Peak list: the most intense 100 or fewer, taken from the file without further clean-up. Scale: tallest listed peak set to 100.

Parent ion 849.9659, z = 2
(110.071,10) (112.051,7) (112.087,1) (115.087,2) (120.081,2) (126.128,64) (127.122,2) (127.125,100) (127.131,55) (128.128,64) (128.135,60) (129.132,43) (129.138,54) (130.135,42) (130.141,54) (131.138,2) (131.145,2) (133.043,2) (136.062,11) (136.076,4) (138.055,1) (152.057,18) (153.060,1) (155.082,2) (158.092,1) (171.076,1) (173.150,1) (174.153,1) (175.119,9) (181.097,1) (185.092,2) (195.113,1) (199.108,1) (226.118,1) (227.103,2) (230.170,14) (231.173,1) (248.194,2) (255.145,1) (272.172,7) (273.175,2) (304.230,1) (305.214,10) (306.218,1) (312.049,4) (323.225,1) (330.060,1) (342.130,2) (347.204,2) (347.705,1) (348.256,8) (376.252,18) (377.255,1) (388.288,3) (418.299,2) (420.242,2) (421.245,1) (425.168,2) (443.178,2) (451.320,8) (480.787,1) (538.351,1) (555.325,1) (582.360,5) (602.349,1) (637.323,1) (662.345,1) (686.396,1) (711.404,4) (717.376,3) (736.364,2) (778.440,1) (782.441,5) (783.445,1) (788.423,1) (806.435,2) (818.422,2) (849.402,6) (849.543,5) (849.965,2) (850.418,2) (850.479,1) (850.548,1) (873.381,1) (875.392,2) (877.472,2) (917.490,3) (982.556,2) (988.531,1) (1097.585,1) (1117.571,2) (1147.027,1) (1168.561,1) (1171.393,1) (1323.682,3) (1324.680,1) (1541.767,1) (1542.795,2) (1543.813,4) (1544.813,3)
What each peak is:
451.320 → y(1) +K[TMTpro]
582.360 → y(2) +M
711.404 → y(3) +E
782.441 → y(4) +A
982.556 → y(6) +TV
1097.585 → y(7) +D
1323.682 → y(9) +PE
662.345 → y(9)²⁺
376.252 → b(1) +[TMTpro]-A
602.349 → b(3) +PE
717.376 → b(4) +D
818.422 → b(5) +T
917.490 → b(6) +V
988.531 → b(7) +A
1117.571 → b(8) +E
348.256 → a(1)
849.965 → precursor²⁺
342.130 → int(PED)
443.178 → int(PEDT)
305.214 → cleaved tag
126.128 → reporter
127.122 → reporter
127.125 → reporter
127.131 → reporter
128.128 → reporter
128.135 → reporter
129.132 → reporter
129.138 → reporter
130.135 → reporter
130.141 → reporter
131.138 → reporter
131.145 → reporter
306.218 → cleaved tag isotope
377.255 → b(1) isotope
783.445 → y(4) isotope
1324.680 → y(9) isotope
Proposed peptide: [TMTpro]-APEDTVAEMK[TMTpro]
How sure: 99%
Modifications: a TMTpro tag on the N-terminus and a TMTpro tag on K10 | Calculated monoisotopic mass: 1697.9155 Da | Backbone bonds with an ion: 8 of 9 | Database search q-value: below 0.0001 | Source protein: Microtubule-associated protein 1A (MAP1A, P78559) | Location: 1510-1519 | Order not fixed by the main ion series: P2-E3

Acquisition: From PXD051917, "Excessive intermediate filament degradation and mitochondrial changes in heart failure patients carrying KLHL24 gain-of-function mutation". The sample comes from Homo sapiens. Proteins were digested with trypsin. MS2 spectra: HCD, acquired on Orbitrap Exploris 480.